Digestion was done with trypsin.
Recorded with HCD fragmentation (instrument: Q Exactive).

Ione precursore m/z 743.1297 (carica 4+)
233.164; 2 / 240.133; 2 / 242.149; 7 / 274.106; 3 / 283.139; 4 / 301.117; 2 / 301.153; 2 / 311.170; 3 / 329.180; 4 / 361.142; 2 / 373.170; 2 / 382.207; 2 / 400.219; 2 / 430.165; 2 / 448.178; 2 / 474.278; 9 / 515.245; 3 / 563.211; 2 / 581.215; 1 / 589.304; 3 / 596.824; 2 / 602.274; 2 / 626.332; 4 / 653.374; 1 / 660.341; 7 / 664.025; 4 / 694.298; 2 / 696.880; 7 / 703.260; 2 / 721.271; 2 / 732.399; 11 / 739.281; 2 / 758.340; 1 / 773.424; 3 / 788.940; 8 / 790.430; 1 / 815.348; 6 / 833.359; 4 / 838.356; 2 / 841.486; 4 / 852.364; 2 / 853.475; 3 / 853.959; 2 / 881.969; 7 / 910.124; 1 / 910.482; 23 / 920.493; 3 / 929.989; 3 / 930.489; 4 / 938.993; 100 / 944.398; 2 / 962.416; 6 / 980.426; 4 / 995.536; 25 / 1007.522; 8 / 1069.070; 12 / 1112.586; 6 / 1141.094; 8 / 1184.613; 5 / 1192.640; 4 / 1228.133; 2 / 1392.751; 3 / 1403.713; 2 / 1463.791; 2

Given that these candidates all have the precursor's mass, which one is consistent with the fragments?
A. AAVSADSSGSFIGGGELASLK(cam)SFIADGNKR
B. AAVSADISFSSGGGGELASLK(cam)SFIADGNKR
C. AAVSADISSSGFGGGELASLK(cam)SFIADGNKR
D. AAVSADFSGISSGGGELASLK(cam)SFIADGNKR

Option A.

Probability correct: 0.90
Peak labels: 938.99 is y18++, 995.54 is y19++, 910.48 is y17++, 1069.07 is y20++, 732.40 is y13++, 474.28 is y4+, 788.94 is y14++, 1141.09 is y22++, 1007.52 is y9+, 242.15 is b3+, 696.88 is y12++, 660.34 is y6+, 881.97 is y16++, 962.42 is b11-H2O+, 1112.59 is y21++, 815.35 is b10-H2O+, 1184.61 is y23++, 930.49 is y18-NH3++, 626.33 is y18+++, 1192.64 is y10+, 833.36 is b10+, 664.03 is y19+++, 329.18 is b4+, 980.43 is b11+, 929.99 is y18-H2O++, 773.42 is y7+, 1392.75 is y12+, 920.49 is y8+, 515.25 is b6+, 589.30 is y5+, 311.17 is b4-H2O+, 382.21 is b5-H2O+, 1228.13 is y24++, 596.82 is y10++, 1463.79 is y13+, 400.22 is b5+, 373.17 is internal VSAD, 602.27 is b7+, 910.12 is y27+++